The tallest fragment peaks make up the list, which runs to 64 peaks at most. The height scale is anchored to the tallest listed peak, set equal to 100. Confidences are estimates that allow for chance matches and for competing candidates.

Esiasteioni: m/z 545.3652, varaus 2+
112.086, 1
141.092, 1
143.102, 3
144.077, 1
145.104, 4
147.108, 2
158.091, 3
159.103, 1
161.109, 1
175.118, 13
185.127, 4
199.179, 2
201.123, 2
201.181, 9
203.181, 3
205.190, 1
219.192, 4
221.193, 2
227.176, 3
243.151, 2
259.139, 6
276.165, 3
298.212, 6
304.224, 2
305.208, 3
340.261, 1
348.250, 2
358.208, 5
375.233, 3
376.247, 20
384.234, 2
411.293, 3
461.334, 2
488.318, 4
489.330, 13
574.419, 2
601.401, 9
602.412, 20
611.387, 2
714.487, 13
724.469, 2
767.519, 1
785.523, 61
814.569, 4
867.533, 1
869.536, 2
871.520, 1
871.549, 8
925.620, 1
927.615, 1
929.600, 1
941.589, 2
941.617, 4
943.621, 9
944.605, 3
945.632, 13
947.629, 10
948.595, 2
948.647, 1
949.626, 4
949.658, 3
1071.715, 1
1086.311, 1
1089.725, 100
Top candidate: [+304.2054]-AILIVTR (confident)
Modifications: an iTRAQ 8-plex tag on the N-terminus; Elemental formula: C43[13C]7H92N13[15N]O12; Precursor mass error: -6.0 ppm; Explained intensity: 53%; Backbone bonds with an ion: 6 of 6; Protein match: A-type ATP synthase subunit A (atpA, A0A097QSG0); Species: Thermococcus eurythermalis; Order not shown by the fragments: none
Peaks accounted for:
ion	m/z
parent	1089.725
b1	376.247
b3	602.412
y6	714.487
y1	175.118
b2	489.330
y5	601.401
y2-NH3	259.139
y3-NH3	358.208
y4	488.318
b5	814.569
y3	375.233
y2	276.165
y1-NH3	158.091
a2	461.334
a3	574.419
a1	348.250
imm R-NH3	112.086

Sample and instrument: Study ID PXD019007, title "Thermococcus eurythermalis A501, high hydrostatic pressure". The material is from Thermococcus eurythermalis. Recorded for this sample: strain: A501; material: cells; medium: Thermococcales rich medium; genome: CP008887-CP008888. The protease here was trypsin. Note that the instrument was TripleTOF 5600.